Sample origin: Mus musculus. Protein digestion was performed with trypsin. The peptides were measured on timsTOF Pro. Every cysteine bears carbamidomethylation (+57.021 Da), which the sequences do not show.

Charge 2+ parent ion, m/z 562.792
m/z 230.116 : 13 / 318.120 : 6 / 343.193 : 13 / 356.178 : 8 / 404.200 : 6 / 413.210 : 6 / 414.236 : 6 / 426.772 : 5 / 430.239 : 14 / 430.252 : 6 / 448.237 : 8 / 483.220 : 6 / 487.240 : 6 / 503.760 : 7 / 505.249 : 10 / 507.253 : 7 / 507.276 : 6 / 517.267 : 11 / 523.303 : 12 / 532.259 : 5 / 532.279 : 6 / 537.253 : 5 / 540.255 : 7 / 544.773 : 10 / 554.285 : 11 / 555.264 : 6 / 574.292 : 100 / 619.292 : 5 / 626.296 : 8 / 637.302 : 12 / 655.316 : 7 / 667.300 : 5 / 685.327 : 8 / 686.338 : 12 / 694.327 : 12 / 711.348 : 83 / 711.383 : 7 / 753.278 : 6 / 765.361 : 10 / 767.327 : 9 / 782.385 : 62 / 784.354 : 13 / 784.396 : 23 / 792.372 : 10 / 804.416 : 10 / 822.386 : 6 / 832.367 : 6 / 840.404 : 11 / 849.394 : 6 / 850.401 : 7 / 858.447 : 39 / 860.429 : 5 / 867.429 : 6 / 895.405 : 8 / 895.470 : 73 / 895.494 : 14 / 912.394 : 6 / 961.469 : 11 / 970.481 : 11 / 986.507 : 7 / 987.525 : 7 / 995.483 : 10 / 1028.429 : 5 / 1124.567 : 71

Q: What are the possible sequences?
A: TQLAHGSPTGR, probability 99%

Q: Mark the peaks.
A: 430.239 (y4); 517.267 (y5 +S); 574.292 (y6 +G); 711.348 (y7 +H); 356.178 (y7²⁺); 782.385 (y8 +A); 895.470 (y9 +L); 448.237 (y9²⁺); 230.116 (b2 +TQ); 343.193 (b3 +L); 414.236 (b4 +A); 413.210 (y4-NH3); 694.327 (y7-NH3); 765.361 (y8-NH3); 503.760 (y10-NH3²⁺); 554.285 (precursor-NH3²⁺); 1124.567 (precursor)

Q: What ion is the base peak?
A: The ion y6 gives the peak at m/z 574.292; it corresponds to the last 6 residues (GSPTGR), charge 1+.